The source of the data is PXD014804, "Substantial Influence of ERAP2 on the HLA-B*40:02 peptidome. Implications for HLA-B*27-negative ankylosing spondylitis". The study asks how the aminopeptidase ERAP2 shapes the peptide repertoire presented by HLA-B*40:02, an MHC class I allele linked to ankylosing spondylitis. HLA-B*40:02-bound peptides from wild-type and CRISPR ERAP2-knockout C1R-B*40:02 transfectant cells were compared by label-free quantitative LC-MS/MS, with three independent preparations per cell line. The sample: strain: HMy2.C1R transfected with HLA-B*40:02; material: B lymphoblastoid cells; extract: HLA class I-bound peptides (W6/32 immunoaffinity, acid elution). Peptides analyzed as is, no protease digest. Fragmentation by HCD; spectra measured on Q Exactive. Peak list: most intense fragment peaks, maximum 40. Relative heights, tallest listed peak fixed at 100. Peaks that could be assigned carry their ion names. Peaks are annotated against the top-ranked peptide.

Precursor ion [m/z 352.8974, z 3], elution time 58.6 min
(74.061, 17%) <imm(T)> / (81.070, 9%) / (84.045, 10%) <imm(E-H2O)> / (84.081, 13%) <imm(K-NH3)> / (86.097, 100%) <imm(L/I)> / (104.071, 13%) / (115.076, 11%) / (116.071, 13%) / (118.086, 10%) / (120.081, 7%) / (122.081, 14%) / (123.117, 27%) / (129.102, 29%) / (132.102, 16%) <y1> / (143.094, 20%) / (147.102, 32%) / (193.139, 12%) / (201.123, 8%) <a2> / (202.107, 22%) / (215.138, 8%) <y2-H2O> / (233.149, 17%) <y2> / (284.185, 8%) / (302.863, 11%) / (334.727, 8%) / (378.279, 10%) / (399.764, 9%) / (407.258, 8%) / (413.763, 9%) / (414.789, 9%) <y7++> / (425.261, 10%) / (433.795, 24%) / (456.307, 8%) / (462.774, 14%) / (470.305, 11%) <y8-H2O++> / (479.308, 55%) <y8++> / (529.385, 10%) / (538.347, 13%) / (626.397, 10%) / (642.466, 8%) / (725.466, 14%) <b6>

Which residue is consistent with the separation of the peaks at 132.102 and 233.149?
The spacing comes out at 101.047. That corresponds to threonine (T), residue mass 101.048.

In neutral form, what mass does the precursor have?
(m/z − 1.00728) × 3 = 1055.670 Da.

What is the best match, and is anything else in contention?
VERLVKVTL (prob. 99%)

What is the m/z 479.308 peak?
The ion y8++ gives the peak at m/z 479.308; it corresponds to the last 8 residues (ERLVKVTL), charge 2+.

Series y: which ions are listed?
y1, y2, y7 and y8.

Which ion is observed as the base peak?
m/z 86.097 represents imm(L/I), namely the immonium ion of leucine or isoleucine.